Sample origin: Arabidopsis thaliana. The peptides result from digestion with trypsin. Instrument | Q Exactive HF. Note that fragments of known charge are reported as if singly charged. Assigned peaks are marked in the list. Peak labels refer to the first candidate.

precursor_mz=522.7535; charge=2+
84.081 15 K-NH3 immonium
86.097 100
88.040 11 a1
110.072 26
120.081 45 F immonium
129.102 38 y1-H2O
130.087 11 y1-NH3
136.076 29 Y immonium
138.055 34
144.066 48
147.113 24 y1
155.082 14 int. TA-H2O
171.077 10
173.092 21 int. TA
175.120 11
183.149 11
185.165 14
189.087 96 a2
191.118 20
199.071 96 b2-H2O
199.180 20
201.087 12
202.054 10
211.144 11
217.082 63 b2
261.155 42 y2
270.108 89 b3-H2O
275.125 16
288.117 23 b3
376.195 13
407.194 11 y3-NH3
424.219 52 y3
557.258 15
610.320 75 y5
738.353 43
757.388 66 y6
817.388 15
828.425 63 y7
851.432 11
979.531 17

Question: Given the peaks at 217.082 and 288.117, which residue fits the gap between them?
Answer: Delta = 71.035; match: alanine (A) (residue mass 71.037).

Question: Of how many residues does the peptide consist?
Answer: Residues: 9.

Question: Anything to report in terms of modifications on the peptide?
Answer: No reportable modification.

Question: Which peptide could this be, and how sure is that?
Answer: DTAFSVYNK - 0.99

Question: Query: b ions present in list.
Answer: b2 and b3.

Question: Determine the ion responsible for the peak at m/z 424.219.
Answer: That's y3 at m/z 424.219, in other words the last 3 residues (YNK), charge 1+.